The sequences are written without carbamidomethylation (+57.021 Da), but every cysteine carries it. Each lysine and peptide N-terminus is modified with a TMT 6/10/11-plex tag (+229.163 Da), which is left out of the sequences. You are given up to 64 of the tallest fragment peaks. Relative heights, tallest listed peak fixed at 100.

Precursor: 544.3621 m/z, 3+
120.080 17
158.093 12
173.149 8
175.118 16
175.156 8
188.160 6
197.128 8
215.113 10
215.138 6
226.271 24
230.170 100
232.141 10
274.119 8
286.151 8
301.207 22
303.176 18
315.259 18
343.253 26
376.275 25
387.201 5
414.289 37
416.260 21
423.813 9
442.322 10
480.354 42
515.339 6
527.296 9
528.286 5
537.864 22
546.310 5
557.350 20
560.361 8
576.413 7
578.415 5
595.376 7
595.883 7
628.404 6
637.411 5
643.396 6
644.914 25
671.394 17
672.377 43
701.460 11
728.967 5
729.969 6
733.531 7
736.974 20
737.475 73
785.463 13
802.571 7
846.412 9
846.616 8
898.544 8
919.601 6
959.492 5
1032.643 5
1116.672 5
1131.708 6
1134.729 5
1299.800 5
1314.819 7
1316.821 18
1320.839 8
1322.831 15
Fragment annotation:
  376.275 y(1) +K
  733.531 y(2) +K
  846.616 y(3) +L
  423.813 y(3)^2+
  480.354 y(4)^2+ +I
  537.864 y(5)^2+ +D
  595.376 y(6)^2+ +D
  644.914 y(7)^2+ +V
  343.253 b(1) +L
  442.322 b(2) +V
  557.350 b(3) +D
  672.377 b(4) +D
  785.463 b(5) +I
  898.544 b(6) +L
  628.404 b(7)^2+ +K
  315.259 a(1)
  230.170 whole tag
  595.883 y(6)^2+ M+1
Top candidate: LVDDILKK
Assignment confidence: 0.99
Precursor error: +0.4 ppm
Bond coverage: 7 of 7
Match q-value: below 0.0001
From protein: Ras-related protein Rab-12 (RAB12, Q6IQ22)
Location: 200-207
Residues the ladder does not order: none

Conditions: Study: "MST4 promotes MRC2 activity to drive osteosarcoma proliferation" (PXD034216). Biological source: Homo sapiens. Conditions of this sample: strain: SaOS-2; material: osteosarcoma cells; tmt mix: MST4 overexpression and empty vector control, three replicates each. The peptides result from digestion with trypsin. Which instrument and fragmentation? Orbitrap Fusion and HCD.